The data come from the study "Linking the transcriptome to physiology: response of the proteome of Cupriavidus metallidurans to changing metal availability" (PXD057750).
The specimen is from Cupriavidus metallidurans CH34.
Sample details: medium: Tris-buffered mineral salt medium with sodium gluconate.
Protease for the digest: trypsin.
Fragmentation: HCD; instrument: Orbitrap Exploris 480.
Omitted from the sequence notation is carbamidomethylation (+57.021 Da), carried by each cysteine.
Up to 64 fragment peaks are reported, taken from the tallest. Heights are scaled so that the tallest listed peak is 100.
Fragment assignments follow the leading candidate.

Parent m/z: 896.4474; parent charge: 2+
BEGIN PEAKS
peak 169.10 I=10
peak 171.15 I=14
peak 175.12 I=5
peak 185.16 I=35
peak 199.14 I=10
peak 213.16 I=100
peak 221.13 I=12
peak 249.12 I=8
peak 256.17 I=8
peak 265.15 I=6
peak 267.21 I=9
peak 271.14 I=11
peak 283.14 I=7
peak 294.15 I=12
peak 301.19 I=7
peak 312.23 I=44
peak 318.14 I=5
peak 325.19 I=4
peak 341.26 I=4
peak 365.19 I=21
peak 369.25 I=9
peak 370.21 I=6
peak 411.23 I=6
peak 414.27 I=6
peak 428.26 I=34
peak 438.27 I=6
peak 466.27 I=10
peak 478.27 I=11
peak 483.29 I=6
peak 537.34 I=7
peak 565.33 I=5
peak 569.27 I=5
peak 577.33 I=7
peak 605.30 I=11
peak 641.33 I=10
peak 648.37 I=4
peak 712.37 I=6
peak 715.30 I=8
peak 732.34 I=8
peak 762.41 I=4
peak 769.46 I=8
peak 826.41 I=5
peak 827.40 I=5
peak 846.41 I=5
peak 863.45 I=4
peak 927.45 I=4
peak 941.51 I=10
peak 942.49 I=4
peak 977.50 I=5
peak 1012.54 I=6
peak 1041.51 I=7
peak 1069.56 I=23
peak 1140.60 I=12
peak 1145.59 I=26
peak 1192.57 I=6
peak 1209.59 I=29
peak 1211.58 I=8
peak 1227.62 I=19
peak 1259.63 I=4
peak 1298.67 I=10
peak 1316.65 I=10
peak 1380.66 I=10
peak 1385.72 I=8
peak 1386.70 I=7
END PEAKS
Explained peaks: 175.12 [y1 +R], 428.26 [y4 +PGV], 769.46 [y7 +ELV], 941.51 [y9 +GD], 1012.54 [y10 +A], 1069.56 [y11 +G], 1140.60 [y12 +A], 1227.62 [y13 +S], 1298.67 [y14 +A], 249.12 [b2 +TF], 411.23 [y4-NH3], 641.33 [y14-NH3++], 318.14 [b3-H2O], 221.13 [a2]
Proposed peptide: TFSASASAGAGDELVPGVR [very high]
PTMs: none; Mass error: +0.2 ppm; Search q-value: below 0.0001; Species: Cupriavidus metallidurans; Measured neutral mass: 1790.880 Da; Order not fixed by the main ion series: T1-F2, S3-S5, G11-D12, E13-V15, P16-V18
Likely interfering peptide: VLVVGNPANTNAYIAM[Oxidation]K (2+, m/z 895.98): 213.16 [b2], 294.15 [y2], 312.23 [b3], 365.19 [y3], 478.27 [y4], 712.37 [y6], 826.41 [y7], 927.45 [y8], 1041.51 [y9], 1209.59 [y11], 1380.66 [y13]